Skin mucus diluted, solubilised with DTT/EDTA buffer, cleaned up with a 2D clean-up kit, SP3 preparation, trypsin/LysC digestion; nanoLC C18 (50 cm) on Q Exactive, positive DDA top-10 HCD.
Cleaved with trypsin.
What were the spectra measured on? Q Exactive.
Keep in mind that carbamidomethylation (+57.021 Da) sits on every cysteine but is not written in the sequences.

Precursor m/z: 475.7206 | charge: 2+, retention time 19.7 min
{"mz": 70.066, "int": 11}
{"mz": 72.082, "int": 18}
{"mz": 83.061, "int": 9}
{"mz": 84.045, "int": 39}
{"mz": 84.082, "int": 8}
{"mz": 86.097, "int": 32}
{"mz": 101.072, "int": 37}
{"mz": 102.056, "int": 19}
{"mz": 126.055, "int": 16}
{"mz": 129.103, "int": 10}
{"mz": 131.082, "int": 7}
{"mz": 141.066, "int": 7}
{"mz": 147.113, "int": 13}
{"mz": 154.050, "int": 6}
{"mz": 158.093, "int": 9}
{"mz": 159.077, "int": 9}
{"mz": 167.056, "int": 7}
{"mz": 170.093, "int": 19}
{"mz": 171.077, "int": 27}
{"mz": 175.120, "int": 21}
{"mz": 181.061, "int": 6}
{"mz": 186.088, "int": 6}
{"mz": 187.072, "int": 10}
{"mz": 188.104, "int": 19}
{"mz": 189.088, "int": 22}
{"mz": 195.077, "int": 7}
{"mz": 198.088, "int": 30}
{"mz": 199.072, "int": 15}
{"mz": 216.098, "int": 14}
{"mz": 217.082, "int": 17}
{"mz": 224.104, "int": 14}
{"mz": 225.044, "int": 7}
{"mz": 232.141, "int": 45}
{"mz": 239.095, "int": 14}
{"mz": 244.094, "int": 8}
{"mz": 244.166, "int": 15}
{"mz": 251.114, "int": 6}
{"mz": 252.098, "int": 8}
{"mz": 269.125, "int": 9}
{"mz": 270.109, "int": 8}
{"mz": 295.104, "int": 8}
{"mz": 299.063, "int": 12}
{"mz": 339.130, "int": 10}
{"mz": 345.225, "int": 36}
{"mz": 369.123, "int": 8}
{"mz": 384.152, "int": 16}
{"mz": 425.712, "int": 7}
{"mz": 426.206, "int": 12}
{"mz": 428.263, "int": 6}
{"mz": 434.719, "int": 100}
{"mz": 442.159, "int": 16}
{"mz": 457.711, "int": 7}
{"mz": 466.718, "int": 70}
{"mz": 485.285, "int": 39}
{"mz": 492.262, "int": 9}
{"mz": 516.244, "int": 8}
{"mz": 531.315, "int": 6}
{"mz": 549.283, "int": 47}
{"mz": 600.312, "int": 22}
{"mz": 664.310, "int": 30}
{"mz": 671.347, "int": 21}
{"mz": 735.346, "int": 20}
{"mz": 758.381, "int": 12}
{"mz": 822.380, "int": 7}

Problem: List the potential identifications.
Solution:
1. QSADGM(+15.99)LGR: 99%

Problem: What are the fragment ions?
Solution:
ion	m/z
y1	175.120
y2	232.141
y3	345.225
y4	492.262
y5	549.283
y6	664.310
y7	735.346
y8	822.380
b2	216.098
y1-NH3	158.093
y4-CH4SO	428.263
y5-CH4SO	485.285
y6-CH4SO	600.312
y7-CH4SO	671.347
y8-CH4SO	758.381
b2-H2O	198.088
b2-NH3	199.072
b3-H2O	269.125
b3-NH3	270.109
b4-H2O	384.152
b5-NH3	442.159
a1	101.072
a2	188.104
precursor-H2O^2	466.718
internal SA-CO	131.082
internal SA-H2O	141.066
internal SA	159.077
internal AD	187.072
internal ADG	244.094
imm. Q-NH3	84.045
imm. L/I	86.097

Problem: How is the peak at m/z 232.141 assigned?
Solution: The identity of the m/z 232.141 peak is y2: the last 2 residues (GR), charge 1+.

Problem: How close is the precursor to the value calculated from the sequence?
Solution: Theory gives m/z 475.7216; the error is then -2.2 ppm.

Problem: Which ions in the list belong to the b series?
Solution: b2.

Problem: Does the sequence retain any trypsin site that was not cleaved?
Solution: No, none.